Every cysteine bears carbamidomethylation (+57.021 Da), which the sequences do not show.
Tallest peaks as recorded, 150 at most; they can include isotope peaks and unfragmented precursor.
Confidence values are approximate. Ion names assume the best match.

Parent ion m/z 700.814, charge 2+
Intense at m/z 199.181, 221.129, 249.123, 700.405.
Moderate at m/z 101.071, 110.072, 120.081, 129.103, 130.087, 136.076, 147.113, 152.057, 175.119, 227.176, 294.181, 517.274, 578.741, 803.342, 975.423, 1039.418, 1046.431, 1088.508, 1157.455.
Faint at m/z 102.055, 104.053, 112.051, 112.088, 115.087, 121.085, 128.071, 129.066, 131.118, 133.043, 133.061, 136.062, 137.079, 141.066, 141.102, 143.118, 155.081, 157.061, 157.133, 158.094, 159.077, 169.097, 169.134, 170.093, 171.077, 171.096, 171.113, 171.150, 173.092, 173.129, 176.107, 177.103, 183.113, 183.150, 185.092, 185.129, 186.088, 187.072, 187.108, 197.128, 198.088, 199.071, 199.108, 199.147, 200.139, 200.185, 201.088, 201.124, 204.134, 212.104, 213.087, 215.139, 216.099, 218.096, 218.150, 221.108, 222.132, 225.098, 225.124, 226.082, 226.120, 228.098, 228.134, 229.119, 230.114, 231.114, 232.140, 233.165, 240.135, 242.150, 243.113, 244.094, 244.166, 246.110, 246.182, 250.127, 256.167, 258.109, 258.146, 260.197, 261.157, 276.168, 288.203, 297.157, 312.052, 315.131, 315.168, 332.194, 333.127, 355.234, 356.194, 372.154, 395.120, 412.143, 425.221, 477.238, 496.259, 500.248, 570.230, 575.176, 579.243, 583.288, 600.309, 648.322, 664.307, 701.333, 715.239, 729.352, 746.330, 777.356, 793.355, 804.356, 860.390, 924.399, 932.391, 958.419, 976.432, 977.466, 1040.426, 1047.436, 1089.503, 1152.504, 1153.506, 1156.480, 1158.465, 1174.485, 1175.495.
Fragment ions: 147.113 y1; 218.150 y2; 332.194 y3; 517.274 y5; 664.307 y6; 793.355 y7; 924.399 y8; 1039.418 y9; 1152.504 y10; 249.123 b2; 477.238 b4; 129.103 y1-H2O; 130.087 y1-NH3; 200.139 y2-H2O; 201.124 y2-NH3; 315.168 y3-NH3; 500.248 y5-NH3; 600.309 y6-CH4SO; 729.352 y7-CH4SO; 860.390 y8-CH4SO; 975.423 y9-CH4SO; 1088.508 y10-CH4SO; 231.114 b2-H2O; 221.129 a2; 101.071 imm. Q; 102.055 imm. E; 104.053 imm. M; 120.081 imm. F; 121.085 imm. F iso1; 222.132 a2 iso1; 250.127 b2 iso1; 976.432 y9-CH4SO iso1; 1040.426 y9 iso1; 1089.503 y10-CH4SO iso1; 1153.506 y10 iso1
Match: TFIDMEM(+15.99)GQNAK, more likely than not, 80% or TFIDM(+15.99)EMGQNAK, less likely, 20%
Same sequence; the site is what is uncertain.
Observed mass: 1399.613 Da

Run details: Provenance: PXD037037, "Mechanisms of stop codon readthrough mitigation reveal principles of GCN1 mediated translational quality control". Organisms in this study: Caenorhabditis elegans and Homo sapiens. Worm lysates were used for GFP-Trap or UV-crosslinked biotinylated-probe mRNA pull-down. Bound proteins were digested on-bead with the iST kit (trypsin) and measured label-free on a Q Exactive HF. The sample was digested using trypsin. Instrument: Q Exactive HF (fragmentation by HCD).